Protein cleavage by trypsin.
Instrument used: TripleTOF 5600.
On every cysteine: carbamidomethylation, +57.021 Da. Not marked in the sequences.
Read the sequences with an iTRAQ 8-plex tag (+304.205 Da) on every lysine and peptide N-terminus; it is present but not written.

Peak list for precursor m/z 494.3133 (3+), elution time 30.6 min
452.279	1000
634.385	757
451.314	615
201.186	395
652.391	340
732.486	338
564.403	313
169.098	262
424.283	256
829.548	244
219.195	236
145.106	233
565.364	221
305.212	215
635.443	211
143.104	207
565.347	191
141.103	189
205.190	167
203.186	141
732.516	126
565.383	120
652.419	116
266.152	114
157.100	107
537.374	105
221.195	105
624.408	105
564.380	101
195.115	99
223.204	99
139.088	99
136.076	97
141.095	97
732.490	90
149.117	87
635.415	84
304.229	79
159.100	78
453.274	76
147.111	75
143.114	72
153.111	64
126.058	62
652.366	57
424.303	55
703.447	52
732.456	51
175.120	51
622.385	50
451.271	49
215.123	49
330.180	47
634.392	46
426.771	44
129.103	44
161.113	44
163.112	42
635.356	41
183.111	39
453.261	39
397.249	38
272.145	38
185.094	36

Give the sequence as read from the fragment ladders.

From precursor m/z 494.3133 and charge 3+, the neutral mass comes to 1479.918 Da.

y-ion series, C-terminus onward, starting at 19.018 (water plus a proton):
y1 451.314: +432.296 = K(+304.21)
y2 564.403: +113.089 = L/I
y3 635.443: +71.040 = A
y4 732.490: +97.047 = P
y5 829.548: +97.058 = P
Gap between the last y ion and the whole peptide (MH+): 651.38 = residues left unassigned

b series | from N-terminus | start H+ (1.007):
b1 452.279: +451.272 = F with the terminal +304.21
b2 565.364: +113.085 = L/I
b3 652.391: +87.027 = S

We match the spectrum to FLSPPALK, calculated mass 1479.927 Da. Telling L from I takes more than these masses.

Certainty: very high, 99%
What each peak is: 451.314: y1 | 564.403: y2 | 635.443: y3 | 732.490: y4 | 829.548: y5 | 452.279: b1 | 565.364: b2 | 652.391: b3 | 634.385: b3-H2O | 424.283: a1 | 537.374: a2 | 624.408: a3 | 141.103: int(PA-CO) | 169.098: int(PA) | 305.212: cleaved tag